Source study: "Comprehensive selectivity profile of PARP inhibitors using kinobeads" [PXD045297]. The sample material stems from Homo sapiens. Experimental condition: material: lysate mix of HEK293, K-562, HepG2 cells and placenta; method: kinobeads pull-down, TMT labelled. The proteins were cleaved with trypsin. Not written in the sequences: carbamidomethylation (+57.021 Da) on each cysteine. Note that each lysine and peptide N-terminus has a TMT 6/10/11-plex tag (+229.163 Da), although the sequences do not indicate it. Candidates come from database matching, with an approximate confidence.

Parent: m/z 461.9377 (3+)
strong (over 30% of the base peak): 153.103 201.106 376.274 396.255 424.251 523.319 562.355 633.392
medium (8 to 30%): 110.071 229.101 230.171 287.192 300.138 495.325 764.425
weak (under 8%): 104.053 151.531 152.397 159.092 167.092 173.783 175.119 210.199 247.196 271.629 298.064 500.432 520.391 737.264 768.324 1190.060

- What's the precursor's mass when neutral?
  Take the m/z, subtract 1.00728, multiply what remains by 3, and you get 1382.791 Da.

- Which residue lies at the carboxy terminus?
  Lysine, symbol K.

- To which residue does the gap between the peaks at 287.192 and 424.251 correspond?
  The separation is 137.059, consistent with histidine (H) at residue mass 137.059.

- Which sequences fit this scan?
  GHVPMAWK
Est. probability: 0.99

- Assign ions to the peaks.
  {"104.053": "Imm-M", "110.071": "Imm-H", "159.092": "Imm-W", "201.106": "int(PM-CO)", "229.101": "int(PM)", "230.171": "tag ion", "287.192": "b1", "300.138": "int(PMA)", "376.274": "y1", "396.255": "a2", "424.251": "b2", "495.325": "a3", "523.319": "b3", "562.355": "y2", "633.392": "y3"}

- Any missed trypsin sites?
  Missed cleavages: none.

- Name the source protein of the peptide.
  Non-receptor tyrosine-protein kinase TYK2 (TYK2, P29597), residues 704 to 711.